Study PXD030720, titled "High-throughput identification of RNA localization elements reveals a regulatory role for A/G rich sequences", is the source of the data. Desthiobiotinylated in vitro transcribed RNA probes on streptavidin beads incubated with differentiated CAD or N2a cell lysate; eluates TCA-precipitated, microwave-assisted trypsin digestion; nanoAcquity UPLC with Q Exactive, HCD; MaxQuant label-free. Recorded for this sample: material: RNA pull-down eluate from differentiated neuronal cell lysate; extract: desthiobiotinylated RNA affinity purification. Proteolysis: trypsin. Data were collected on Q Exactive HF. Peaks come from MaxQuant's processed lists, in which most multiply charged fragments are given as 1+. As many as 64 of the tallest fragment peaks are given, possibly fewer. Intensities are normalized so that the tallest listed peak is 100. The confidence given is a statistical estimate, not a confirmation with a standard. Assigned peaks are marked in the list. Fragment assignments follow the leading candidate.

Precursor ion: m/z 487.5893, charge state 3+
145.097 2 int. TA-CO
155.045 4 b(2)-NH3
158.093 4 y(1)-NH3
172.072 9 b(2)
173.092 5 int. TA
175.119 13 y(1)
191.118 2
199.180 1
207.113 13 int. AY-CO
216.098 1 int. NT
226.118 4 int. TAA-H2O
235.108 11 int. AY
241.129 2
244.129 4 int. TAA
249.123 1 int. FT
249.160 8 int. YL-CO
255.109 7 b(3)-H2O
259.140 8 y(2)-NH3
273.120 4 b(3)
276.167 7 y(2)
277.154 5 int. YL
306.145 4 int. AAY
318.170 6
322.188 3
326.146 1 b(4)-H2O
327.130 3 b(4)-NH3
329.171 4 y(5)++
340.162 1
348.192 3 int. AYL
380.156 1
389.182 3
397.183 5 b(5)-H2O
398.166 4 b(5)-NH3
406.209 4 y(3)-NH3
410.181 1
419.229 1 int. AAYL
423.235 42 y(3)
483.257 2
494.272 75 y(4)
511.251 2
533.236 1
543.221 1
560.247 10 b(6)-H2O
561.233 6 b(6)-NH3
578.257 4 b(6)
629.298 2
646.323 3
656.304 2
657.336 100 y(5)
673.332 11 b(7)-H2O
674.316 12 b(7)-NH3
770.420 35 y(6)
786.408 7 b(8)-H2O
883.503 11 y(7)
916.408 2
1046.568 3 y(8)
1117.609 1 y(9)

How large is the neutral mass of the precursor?
With 1.00728 as the proton mass, (m/z − 1.00728) × 3 = 1459.746 Da.

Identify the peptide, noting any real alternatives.
* GNTAAYLLYAFTR - confident

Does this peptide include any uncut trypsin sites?
No, none.

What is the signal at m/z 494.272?
Peak m/z 494.272 -> y(4): the last 4 residues (AFTR), charge 1+.

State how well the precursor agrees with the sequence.
By calculation the m/z is 487.5893, which means an error of +0.1 ppm.

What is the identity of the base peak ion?
Ion: y(5). m/z: 657.336. Corresponds to the last 5 residues (YAFTR), charge 1+.